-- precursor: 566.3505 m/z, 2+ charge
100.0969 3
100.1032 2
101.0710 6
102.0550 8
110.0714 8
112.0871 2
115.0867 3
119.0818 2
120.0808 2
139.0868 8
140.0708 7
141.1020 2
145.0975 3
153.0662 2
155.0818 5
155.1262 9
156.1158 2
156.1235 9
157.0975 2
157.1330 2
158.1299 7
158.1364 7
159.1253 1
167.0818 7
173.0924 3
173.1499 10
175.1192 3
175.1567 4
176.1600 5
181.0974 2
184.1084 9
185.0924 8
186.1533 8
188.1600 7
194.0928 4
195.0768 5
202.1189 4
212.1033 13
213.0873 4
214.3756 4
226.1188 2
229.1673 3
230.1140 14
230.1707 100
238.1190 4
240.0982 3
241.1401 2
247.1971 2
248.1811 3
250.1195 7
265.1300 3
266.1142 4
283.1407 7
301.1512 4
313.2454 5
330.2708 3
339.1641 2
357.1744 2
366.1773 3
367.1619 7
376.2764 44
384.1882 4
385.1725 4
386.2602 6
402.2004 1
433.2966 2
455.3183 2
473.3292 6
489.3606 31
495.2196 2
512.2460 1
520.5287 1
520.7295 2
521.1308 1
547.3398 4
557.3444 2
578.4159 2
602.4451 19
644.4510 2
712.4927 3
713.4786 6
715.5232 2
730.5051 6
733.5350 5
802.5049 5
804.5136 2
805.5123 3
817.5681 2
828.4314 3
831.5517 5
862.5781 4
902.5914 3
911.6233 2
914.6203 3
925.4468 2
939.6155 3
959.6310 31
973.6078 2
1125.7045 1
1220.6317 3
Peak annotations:
230.1707	whole tag
376.2764	y1
489.3606	y2
602.4451	y3
230.1140	b2
212.1033	b2-H2O
283.1407	b3-H2O
730.5051	y4
101.0710	a1
713.4786	y4-NH3
831.5517	y5
202.1189	a2
213.0873	b2-NH3
385.1725	b4-NH3
301.1512	b3
384.1882	b4-H2O
712.4927	y4-H2O
902.5914	y6
557.3444	p-H2O++
512.2460	b5-H2O
402.2004	b4
Potential peptides:
#1 QTATQLLK(tmt), probability 0.99
Modifications: a TMT 6/10/11-plex tag on K8; Elemental formula: C47[13C]4H91N12[15N]O15; Calculated mass: 1130.6862 Da; Precursor error: +0.2 ppm; Species: Homo sapiens

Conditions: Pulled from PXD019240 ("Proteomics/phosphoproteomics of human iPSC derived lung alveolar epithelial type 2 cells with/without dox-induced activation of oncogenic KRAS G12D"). The sample was obtained from Homo sapiens. Tryptic digestion, TMT 10-plex labelling of eight samples, pooling, basic reversed-phase HPLC into 12 fractions; each fraction analysed directly for proteome and after phosphopeptide enrichment; HCD on Q Exactive HF-X; MaxQuant/Andromeda peak lists. Sample details: strain: iPSC line with NKX2-1 GFP and SFTPC tdTomato reporters; material: iPSC-derived alveolar epithelial type 2 cells; genotype: doxycycline-inducible KRAS G12D in AAVS1; extract: phosphopeptide enrichment; tmt mix: doxycycline vs vehicle. Proteins were digested with trypsin. Acquired on Q Exactive HF-X. Where isotope peaks gave a fragment's charge, it was converted to its singly charged m/z.